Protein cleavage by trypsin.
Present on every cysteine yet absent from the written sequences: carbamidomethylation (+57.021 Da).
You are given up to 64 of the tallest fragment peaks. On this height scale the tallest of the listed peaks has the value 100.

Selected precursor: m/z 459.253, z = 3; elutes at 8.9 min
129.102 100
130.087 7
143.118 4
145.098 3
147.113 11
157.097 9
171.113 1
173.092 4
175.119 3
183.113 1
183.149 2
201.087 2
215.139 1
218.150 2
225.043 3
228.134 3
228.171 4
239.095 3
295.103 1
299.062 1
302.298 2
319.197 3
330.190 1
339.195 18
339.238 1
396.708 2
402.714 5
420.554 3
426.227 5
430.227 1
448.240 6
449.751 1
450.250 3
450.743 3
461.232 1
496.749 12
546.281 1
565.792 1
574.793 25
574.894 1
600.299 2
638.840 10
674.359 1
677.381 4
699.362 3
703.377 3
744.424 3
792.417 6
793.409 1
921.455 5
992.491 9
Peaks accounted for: 147.113 [y1 +K], 218.150 [y2 +A], 319.197 [y3 +T], 448.240 [y4 +E], 677.381 [y6 +TK], 339.195 [y6(2+)], 792.417 [y7 +D], 396.708 [y7(2+)], 921.455 [y8 +E], 461.232 [y8(2+)], 992.491 [y9 +A], 496.749 [y9(2+)], 546.281 [y10(2+) +V], 574.793 [y11(2+) +G], 638.840 [y12(2+) +K], 426.227 [y12(3+)], 228.171 [b2 +VK], 699.362 [b7], 129.102 [y1-18], 130.087 [y1-17], 430.227 [y4-18], 330.190 [y6-18(2+)], 565.792 [y11-18(2+)], 143.118 [int VA-28], 145.098 [int TA-28], 157.097 [int GV], 171.113 [int VA], 173.092 [int TA], 201.087 [int AE], 228.134 [int GVA]
Best match: VKGVAEDTKETAK
ID confidence: high
Monoisotopic mass: 1374.7355 Da
Backbone bonds with an ion: 11 of 12
Observed mass: 1374.737 Da